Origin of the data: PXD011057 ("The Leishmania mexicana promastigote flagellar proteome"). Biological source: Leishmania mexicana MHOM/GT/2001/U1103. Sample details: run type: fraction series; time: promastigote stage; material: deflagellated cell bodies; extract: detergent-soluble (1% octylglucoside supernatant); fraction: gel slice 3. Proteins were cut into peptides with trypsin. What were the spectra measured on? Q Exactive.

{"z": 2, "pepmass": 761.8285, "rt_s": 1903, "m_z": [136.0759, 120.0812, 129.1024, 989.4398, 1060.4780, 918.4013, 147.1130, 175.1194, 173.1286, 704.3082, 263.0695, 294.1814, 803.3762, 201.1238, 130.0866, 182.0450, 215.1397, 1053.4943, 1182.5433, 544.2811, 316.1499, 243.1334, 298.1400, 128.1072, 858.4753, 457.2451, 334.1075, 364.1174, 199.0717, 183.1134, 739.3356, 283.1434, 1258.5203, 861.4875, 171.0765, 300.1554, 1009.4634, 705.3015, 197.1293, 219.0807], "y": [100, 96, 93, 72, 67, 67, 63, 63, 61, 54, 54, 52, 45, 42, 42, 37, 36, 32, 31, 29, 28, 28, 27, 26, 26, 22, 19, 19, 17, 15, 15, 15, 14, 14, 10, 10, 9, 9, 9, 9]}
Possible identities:
1. VTDM[Oxidation]AADVC[Carbamidomethyl]SYFK	99%
Elemental formula: C65H99N15O23S2; Theoretical neutral mass: 1521.6480 Da; Bond coverage: 11 of 12
Peak identities:
mz,ion
136.08,imm Y
120.08,imm F
129.10,y1-H2O+
989.44,y8+
1060.48,y9+
918.40,y7+
147.11,y1+
173.13,a2+
704.31,y5+
263.07,DM[Oxidation] internal
294.18,y2+
803.38,y6+
201.12,b2+
130.09,y1-NH3+
544.28,y4+
316.15,b3+
298.14,b3-H2O+
457.25,y3+
334.11,DM[Oxidation]A internal
364.12,TDM[Oxidation] internal
183.11,b2-H2O+
219.08,M[Oxidation]A internal